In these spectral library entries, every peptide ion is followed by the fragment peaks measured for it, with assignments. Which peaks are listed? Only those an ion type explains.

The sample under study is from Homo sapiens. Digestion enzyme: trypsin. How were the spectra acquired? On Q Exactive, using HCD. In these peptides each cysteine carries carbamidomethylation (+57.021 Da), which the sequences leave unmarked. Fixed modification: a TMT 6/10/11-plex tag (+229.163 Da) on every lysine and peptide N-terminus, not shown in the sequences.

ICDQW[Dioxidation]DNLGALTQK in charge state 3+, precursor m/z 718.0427
159.092 5 immonium W
187.144 5 int. LT-CO
197.129 5 int. LT-H2O
215.139 5 int. LT
228.135 7 int. NL
230.078 12 int. DN
230.171 100 cleaved tag
242.150 5 int. LGA
315.260 13 a_1+
343.161 5 int. DNL
343.255 31 b_1+
376.276 88 y_1+
486.324 6 y_2-H2O+
487.309 18 y_2-NH3+
503.287 22 b_2+
504.335 52 y_2+
605.383 80 y_3+
618.313 71 b_3+
729.345 5 b_4-NH3+
746.372 78 b_4+
789.505 8 y_5+
828.515 7 y_6-H2O+
846.526 33 y_6+
946.429 13 b_5-H2O+
964.443 26 b_5+
1061.458 8 b_6-H2O+
1079.468 21 b_6+
1175.493 8 b_7-H2O+
1193.512 29 b_7+
Reliability: probable, 90%

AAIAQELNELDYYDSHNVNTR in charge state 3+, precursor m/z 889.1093
136.076 29 immonium Y
175.119 10 y_1+
200.103 9 int. AQ
216.098 6 int. NT
225.098 9 int. SH
226.083 10 int. NE-H2O
228.135 8 int. LN
230.170 20 cleaved tag
244.093 14 int. NE
258.109 10 int. QE
273.212 6 a_1+
276.167 6 y_2+
301.208 17 b_1+
329.146 5 int. AQE
339.144 5 int. SHN
339.165 5 int. ELN-H2O
344.249 6 a_2+
357.177 9 int. ELN
370.693 8 y_6++
372.245 49 b_2+
373.183 6 y_3-NH3+
390.210 14 y_3+
414.211 6 y_7++
438.210 4 int. SHNV
457.334 13 a_3+
485.329 90 b_3+
489.278 14 y_4+
556.366 80 b_4+
586.294 7 y_5-NH3+
603.322 34 y_5+
656.430 12 a_5+
684.425 72 b_5+
740.381 15 y_6+
785.474 15 a_6+
796.443 6 b_6-NH3+
810.388 6 y_7-NH3+
813.468 100 b_6+
827.413 63 y_7+
925.417 4 y_8-NH3+
926.552 23 b_7+
942.440 30 y_8+
1040.595 12 b_8+
1105.504 28 y_9+
1169.638 11 b_9+
1268.566 27 y_10+
1366.568 5 y_11-NH3+
1383.593 32 y_11+
1397.751 9 b_11+
1496.681 12 y_12+
1739.758 5 y_14+
Reliability: confident, 99%

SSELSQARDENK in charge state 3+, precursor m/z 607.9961
230.170 100 cleaved tag
317.202 13 b_1+
376.240 4 a_2+
376.275 23 y_1+
404.234 9 b_2+
437.234 5 y_5-NH3++
473.292 5 y_2-NH3+
481.267 4 y_6++
490.319 24 y_2+
505.282 5 a_3+
533.277 56 b_3+
544.798 9 b_8++
601.352 4 y_3-H2O+
601.990 4 precursor-H2O+++
602.312 18 b_9++
618.366 4 a_4+
619.363 27 y_3+
645.352 28 y_9++
646.360 37 b_4+
666.830 10 b_10++
715.384 14 b_5-H2O+
723.858 9 b_11++
733.401 24 b_5+
734.390 24 y_4+
753.393 6 y_11++
861.453 15 b_6+
873.462 9 y_5-NH3+
932.479 4 b_7+
944.499 9 y_6-NH3+
Reliability: confident, 99%

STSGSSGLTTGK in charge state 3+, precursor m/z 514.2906
175.108 5 int. TT-CO
185.092 9 int. TT-H2O
203.103 4 int. TT
215.139 5 int. LT
230.170 53 cleaved tag
267.676 4 y_3++
272.160 4 int. GLT
317.202 9 b_1+
376.276 41 y_1+
418.250 10 b_2+
433.297 100 y_2+
487.272 8 b_3-H2O+
505.282 12 b_3+
516.335 5 y_3-H2O+
534.345 62 y_3+
562.304 25 b_4+
621.339 11 a_5+
631.324 10 b_5-H2O+
635.392 37 y_4+
649.335 21 b_5+
708.373 12 a_6+
718.357 9 b_6-H2O+
736.367 25 b_6+
765.394 13 a_7+
775.379 16 b_7-H2O+
793.389 90 b_7+
878.478 9 a_8+
906.474 14 b_8+
989.509 3 b_9-H2O+
Reliability: confident, 99%